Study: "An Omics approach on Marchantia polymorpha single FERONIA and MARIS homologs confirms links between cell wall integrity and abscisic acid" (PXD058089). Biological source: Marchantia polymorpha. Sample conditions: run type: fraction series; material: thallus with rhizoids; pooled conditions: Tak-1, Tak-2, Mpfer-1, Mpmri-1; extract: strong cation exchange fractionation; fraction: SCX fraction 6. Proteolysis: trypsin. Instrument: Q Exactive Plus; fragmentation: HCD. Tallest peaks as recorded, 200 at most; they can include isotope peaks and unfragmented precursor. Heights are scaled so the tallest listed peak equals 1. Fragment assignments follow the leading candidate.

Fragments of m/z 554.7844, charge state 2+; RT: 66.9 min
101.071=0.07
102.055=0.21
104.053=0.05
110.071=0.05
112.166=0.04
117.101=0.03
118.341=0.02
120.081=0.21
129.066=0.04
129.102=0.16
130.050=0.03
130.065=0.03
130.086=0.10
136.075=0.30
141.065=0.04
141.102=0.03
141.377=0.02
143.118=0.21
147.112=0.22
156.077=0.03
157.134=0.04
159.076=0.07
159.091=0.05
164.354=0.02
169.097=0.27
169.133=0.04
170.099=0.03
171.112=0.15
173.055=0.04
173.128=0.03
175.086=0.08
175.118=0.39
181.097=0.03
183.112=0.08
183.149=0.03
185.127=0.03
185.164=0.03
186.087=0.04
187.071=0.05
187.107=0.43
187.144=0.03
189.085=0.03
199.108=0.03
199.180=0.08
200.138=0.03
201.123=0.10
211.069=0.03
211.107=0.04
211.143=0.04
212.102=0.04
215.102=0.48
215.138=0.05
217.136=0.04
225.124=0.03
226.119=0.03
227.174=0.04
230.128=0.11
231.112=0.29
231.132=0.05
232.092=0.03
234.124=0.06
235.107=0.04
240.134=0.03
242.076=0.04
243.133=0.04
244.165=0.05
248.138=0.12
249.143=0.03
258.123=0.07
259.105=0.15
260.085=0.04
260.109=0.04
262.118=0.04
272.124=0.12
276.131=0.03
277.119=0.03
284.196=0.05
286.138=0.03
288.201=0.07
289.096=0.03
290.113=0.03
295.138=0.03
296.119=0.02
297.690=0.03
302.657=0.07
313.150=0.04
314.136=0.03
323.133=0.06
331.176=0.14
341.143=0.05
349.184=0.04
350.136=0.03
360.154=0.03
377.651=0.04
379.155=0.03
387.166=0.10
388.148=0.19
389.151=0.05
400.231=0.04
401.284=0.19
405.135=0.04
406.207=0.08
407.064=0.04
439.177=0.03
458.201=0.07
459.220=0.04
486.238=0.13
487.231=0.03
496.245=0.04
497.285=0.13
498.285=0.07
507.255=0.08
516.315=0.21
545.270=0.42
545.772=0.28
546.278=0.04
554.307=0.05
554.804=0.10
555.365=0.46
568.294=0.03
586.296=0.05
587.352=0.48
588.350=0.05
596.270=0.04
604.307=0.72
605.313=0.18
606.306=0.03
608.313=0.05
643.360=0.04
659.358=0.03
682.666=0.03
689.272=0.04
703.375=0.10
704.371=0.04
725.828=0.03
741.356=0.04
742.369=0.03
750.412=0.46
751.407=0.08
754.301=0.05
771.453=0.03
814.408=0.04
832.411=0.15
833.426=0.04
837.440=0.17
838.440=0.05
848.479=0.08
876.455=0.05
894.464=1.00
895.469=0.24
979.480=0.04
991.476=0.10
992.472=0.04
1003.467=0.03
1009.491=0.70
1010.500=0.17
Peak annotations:
175.118: y(1) +R
288.201: y(2) +I
401.284: y(3) +L
516.315: y(4) +D
587.352: y(5) +A
750.412: y(6) +Y
837.440: y(7) +S
894.464: y(8) +G
1009.491: y(9) +D
215.102: b(2) +VD
272.124: b(3) +G
876.455: y(8)-H2O
991.476: y(9)-H2O
496.245: y(9)-H2O^2
341.143: b(4)-H2O
187.107: a(2)
159.076: internal AD-CO
173.055: internal DG
187.071: internal AD
199.180: internal LI-CO
227.174: internal LI
235.107: internal YA
242.076: internal DGS-H2O
260.085: internal DGS
350.136: internal YAD
136.075: imm Y
588.350: y(5) iso1
838.440: y(7) iso1
895.469: y(8) iso1
992.472: y(9)-H2O iso1
1010.500: y(9) iso1
Rank 1: VDGSYADLIR, 99%
Modified residues: none | Molecular formula: C48H77N13O17 | Bond coverage: 9 of 9 | Order not shown by the fragments: none